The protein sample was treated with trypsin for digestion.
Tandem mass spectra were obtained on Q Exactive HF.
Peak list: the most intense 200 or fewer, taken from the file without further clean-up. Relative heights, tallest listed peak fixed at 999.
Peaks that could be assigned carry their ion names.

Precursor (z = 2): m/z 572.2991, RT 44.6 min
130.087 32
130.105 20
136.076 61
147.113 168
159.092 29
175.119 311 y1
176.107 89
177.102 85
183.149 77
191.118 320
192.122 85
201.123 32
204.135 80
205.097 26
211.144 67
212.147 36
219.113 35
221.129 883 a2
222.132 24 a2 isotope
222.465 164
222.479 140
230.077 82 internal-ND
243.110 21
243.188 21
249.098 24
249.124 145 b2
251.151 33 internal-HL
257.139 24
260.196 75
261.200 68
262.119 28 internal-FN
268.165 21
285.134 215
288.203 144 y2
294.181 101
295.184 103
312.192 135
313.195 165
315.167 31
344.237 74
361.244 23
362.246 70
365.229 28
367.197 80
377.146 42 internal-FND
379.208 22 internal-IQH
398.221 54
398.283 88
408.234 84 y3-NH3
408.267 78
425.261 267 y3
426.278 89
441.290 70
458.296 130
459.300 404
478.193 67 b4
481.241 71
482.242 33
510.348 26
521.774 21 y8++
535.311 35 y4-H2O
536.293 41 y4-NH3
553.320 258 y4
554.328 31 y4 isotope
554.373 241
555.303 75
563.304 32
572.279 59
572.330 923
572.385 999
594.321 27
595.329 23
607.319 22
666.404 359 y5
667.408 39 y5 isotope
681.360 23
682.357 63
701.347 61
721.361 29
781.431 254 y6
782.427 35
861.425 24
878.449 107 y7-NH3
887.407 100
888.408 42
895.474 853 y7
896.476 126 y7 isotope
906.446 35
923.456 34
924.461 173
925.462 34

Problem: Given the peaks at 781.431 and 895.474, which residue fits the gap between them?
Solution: The peaks are 114.043 apart, matching asparagine (N) with residue mass 114.043.

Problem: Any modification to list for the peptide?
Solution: None.

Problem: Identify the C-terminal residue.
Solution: R (arginine).

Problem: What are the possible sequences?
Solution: TFNDIQHLR 0.99
Another precursor seems to contribute: AFGGQSLNYGK (2+), giving y1 147.113, y2 204.135, b2 219.113, y3 367.197, y4 481.241, y5 594.321, y6 681.360, y9 923.456